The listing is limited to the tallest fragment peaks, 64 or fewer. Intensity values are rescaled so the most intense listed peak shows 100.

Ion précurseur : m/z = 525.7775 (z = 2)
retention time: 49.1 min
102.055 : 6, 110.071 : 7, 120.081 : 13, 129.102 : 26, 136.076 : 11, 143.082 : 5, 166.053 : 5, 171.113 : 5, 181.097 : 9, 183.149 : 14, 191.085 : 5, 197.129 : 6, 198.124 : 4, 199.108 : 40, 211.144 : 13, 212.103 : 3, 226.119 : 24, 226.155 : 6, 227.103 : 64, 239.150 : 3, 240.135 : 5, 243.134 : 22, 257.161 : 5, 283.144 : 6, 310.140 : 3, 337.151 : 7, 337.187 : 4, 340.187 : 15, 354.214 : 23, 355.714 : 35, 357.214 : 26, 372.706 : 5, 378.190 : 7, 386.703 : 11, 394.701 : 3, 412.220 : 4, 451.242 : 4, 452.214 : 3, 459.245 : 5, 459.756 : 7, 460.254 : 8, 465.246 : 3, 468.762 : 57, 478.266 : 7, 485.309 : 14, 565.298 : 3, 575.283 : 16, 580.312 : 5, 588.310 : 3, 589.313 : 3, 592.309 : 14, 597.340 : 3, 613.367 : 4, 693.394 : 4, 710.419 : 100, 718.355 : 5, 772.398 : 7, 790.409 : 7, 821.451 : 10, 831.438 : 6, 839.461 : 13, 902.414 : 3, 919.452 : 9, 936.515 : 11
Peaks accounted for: 459.25: y4; 478.27: b4; 592.31: b5 +N; 790.41: b7 +PT; 919.45: b8 +E; 243.13: y2-H2O; 198.12: b2-H2O; 199.11: b2-NH3; 460.25: b4-H2O; 575.28: b5-NH3; 772.40: b7-H2O; 386.70: b7-H2O++; 412.22: internal-VNPT; 102.06: imm(E); 136.08: imm(Y)
Peptide call: KSYVNPTEL
Confidence in the match: secure
Modifications: none; Chemical formula: C47H75N11O16; Matched intensity: 22%; Cleavages seen: 4 of 8; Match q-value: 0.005
Another precursor seems to contribute: IPEPQKPQL (2+, m/z 525.30): 211.14: b2; 340.19: b3; 357.21: y3; 485.31: y4; 565.30: b5; 613.37: y5; 693.39: b6; 710.42: y6; 839.46: y7; 936.52: y8

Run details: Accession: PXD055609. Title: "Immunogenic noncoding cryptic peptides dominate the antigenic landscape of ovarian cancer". Species sampled: Homo sapiens. Experimental condition: clinical group: metastatic ovarian cancer; extract: HLA class I immunopeptidome. Enzyme: none (no digestion step). Instrument = Orbitrap Eclipse; fragmentation = HCD.